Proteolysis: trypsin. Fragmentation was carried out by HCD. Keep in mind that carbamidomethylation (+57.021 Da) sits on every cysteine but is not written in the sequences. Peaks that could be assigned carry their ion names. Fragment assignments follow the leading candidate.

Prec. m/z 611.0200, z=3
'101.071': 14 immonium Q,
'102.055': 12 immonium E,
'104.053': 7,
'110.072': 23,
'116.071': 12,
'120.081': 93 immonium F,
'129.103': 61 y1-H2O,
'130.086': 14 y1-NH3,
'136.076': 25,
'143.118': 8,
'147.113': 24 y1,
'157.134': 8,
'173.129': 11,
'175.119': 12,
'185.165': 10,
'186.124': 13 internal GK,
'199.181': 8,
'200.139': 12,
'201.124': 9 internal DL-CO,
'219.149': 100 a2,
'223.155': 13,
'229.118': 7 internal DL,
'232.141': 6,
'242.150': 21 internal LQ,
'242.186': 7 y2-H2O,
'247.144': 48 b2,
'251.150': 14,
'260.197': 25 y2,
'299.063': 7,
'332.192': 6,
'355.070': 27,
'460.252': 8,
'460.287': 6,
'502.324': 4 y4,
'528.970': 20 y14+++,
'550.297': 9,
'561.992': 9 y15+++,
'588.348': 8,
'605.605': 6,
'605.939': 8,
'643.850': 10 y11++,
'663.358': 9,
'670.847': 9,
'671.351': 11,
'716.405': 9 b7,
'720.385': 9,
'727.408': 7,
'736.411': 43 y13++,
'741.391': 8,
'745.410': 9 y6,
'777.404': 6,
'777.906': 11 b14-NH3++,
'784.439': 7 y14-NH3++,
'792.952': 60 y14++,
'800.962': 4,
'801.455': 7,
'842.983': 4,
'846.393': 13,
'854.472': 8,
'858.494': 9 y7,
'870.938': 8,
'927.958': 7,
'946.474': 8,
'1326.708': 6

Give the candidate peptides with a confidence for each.
FVIGKNGEKLQDLELK (0.90)